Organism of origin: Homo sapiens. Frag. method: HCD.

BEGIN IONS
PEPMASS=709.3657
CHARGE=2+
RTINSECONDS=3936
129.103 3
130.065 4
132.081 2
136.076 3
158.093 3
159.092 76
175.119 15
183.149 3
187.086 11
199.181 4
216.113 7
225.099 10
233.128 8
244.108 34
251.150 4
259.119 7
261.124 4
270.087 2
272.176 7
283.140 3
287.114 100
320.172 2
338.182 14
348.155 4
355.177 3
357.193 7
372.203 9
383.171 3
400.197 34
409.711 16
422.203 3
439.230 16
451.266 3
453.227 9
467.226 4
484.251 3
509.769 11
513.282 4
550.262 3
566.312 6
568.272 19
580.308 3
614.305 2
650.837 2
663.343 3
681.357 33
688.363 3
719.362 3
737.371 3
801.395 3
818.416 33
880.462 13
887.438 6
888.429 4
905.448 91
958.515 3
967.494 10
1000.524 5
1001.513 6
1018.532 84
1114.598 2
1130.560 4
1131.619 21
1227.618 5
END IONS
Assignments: y1 +R at 175.119, y2 +Y at 338.182, y3 +T at 439.230, y4 +E at 568.272, y5 +L at 681.357, y6 +H at 818.416, y6 2+ at 409.711, y7 +S at 905.448, y7 2+ at 453.227, y8 +L at 1018.532, y8 2+ at 509.769, y9 +I at 1131.619, y9 2+ at 566.312, b2 +(carb)-GW at 287.114, b3 +I at 400.197, b4 +L at 513.282, b6 +SH at 737.371, y1-NH3 at 158.093, y2-H2O at 320.172, y3-NH3 at 422.203, y4-H2O at 550.262, y5-H2O at 663.343, y6-NH3 at 801.395, y7-H2O at 887.438, y7-NH3 at 888.429, y8-H2O at 1000.524, y8-NH3 at 1001.513, y9-NH3 at 1114.598, y10-NH3 2+ at 650.837, b6-H2O at 719.362, a2 at 259.119, a3 at 372.203, int(SH) at 225.099, int(HL) at 251.150, int(ILSH) at 451.266, int(SHLE) at 467.226, immonium Y at 136.076, immonium W at 159.092
Ranking:
- (carb)-GWILSHLETYR | 99%
PTMs: carbamylation on the N-terminus
Share of listed intensity explained: 81%
Cleavages seen: 9 of 10
Protein: Cytochrome c oxidase subunit 8A, mitochondrial (COX8A, P10176)
Organism: Homo sapiens
Observed mass: 1416.717 Da
Order taken from the database: G1-W2